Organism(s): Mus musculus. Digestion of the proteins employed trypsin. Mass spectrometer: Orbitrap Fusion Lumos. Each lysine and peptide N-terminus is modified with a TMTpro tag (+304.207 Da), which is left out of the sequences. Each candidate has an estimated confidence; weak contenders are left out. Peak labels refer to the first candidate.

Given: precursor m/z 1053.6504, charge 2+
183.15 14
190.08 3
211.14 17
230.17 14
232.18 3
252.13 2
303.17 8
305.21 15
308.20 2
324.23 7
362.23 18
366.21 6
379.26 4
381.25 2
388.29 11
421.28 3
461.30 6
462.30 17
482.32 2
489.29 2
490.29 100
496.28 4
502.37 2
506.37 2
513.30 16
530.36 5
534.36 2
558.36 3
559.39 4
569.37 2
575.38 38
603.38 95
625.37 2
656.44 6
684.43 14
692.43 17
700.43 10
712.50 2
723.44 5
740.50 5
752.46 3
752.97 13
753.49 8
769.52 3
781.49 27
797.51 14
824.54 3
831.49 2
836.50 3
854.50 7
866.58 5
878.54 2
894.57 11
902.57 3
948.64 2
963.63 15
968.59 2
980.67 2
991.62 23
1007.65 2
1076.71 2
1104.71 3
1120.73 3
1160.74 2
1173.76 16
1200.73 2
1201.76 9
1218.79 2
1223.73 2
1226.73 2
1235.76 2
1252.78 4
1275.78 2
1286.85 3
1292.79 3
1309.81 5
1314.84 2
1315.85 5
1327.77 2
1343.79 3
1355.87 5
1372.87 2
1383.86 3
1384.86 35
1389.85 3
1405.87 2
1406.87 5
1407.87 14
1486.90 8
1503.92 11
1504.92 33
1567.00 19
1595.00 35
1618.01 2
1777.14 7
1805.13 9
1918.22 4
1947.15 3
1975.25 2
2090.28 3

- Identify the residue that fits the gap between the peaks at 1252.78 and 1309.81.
  Difference 57.03, in line with glycine (G) (residue mass 57.02).

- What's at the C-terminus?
  Asparagine, i.e. N.

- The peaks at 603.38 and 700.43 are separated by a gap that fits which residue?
  The two peaks differ by 97.05; this matches proline (P), residue mass 97.05.

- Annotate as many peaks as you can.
  190.08  y2 +GN
303.17  y3 +L
513.30  y5 +PI
723.44  y7 +PL
1252.78  y9 +PK
1309.81  y10 +G
1406.87  y11 +P
1503.92  y12 +P
752.46  y12++
362.23  b1 +G
490.29  b2 +Q
603.38  b3 +L
700.43  b4 +P
854.50  b6 +PG
1383.86  b8 +PK
692.43  b8++
797.51  b10++ +PL
902.57  b12++ +PI
496.28  y5-NH3
1235.76  y9-NH3
1292.79  y10-NH3
1486.90  y12-NH3
462.30  a2
575.38  a3
1355.87  a8
183.15  internal LP-CO
211.14  internal LP
252.13  internal PPG
308.20  internal LPP
324.23  internal LPI
381.25  internal PILG
421.28  internal PLPI
502.37  internal PK-CO
530.36  internal PK
534.36  internal PLPIL
684.43  internal PGPK
740.50  internal PKPL
781.49  internal PPGPK
878.54  internal PPGPKP
894.57  internal PGPKPL
305.21  tag ion

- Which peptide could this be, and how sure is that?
  GQLPPGPKPLPILGN
How sure: confident